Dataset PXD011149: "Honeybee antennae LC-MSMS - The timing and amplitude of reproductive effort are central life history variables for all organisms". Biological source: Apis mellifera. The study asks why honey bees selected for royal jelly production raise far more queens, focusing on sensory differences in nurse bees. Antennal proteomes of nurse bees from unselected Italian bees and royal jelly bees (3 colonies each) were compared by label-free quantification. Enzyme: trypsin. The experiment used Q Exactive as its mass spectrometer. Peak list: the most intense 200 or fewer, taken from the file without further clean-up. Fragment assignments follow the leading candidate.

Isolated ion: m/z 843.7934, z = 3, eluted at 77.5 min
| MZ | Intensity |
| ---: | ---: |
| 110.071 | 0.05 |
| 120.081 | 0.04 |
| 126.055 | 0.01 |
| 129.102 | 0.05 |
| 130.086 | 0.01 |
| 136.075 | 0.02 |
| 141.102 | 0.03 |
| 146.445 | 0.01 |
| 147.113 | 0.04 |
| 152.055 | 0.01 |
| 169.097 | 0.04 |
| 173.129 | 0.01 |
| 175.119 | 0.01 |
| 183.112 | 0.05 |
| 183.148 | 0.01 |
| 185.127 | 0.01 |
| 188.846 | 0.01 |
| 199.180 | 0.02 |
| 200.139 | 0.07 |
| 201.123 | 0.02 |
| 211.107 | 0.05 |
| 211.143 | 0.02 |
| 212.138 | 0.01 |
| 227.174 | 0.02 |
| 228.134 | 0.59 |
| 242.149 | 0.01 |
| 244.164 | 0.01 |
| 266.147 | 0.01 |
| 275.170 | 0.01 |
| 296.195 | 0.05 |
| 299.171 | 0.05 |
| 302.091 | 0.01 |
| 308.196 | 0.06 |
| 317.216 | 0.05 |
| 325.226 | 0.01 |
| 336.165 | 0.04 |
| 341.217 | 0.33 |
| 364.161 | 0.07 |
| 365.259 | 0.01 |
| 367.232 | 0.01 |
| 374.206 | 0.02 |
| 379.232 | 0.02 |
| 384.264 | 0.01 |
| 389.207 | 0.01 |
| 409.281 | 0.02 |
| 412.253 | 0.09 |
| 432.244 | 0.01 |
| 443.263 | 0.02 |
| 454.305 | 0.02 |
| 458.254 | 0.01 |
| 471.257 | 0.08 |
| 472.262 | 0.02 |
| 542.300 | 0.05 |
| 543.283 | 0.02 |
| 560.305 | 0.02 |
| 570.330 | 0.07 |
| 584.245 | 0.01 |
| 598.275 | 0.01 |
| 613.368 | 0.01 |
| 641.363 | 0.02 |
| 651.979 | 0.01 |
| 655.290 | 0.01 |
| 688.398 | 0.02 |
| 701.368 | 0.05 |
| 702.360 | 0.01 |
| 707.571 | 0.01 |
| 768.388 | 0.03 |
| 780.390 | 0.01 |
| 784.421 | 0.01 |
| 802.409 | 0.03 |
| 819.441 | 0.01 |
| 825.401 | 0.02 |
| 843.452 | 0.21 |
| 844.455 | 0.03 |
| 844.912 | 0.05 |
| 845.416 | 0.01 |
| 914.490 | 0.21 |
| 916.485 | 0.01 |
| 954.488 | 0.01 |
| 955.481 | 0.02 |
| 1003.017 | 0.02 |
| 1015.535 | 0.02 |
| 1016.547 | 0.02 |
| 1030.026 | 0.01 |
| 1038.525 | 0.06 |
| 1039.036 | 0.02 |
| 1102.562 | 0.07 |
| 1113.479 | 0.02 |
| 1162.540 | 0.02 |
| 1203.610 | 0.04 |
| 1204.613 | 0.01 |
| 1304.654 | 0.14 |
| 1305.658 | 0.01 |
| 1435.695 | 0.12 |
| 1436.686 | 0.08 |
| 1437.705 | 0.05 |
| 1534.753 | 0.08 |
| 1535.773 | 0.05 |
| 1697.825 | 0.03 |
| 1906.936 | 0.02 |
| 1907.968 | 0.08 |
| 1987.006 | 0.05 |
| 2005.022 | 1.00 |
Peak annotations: 147.113 is y1 +K; 317.216 is y3 +GL; 432.244 is y4 +D; 560.305 is y5 +Q; 688.398 is y6 +K; 914.490 is y8 +PE; 1015.535 is y9 +T; 1102.562 is y10 +S; 1203.610 is y11 +T; 1304.654 is y12 +T; 1435.695 is y13 +M; 1534.753 is y14 +V; 1697.825 is y15 +Y; 1907.968 is y17 +PL; 954.488 is y17²⁺; 2005.022 is y18 +P; 1003.017 is y18²⁺; 1038.525 is y19²⁺ +A; 228.134 is b2 +IN; 341.217 is b3 +L; 454.305 is b4 +I; 129.102 is y1-H2O; 130.086 is y1-NH3; 542.300 is y5-H2O; 543.283 is y5-NH3; 1987.006 is y18-H2O; 1030.026 is y19-NH3²⁺; 211.107 is b2-NH3; 200.139 is a2; 141.102 is int. AP-CO; 169.097 is int. AP; 183.148 is int. PL-CO; 185.127 is int. IA; 199.180 is int. LI-CO; 211.143 is int. PL; 227.174 is int. LI; 266.147 is int. APP; 308.196 is int. PPL; 374.206 is int. PLY; 379.232 is int. IAPP; 412.253 is int. NLIA; 471.257 is int. PPLY; 570.330 is int. PPLYV; 701.368 is int. PPLYVM; 136.075 is imm(Y); 472.262 is int. PPLY isotope; 1016.547 is y9 isotope; 1204.613 is y11 isotope; 1305.658 is y12 isotope
First choice: INLIAPPLYVMTTSTPEKQDGLK
ID confidence: 99%
Lower-ranked matches: nothing close
Mods: none; Molecular formula: C114H189N27O35S; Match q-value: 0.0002; Source protein: Eukaryotic translation initiation factor 2 subunit 1 (LOC726500, A0A7M7MLU6); Organism: Apis mellifera; Neutral mass: 2528.358 Da; Order not shown by the fragments: I1-N2, P7-L8, P16-E17, G21-L22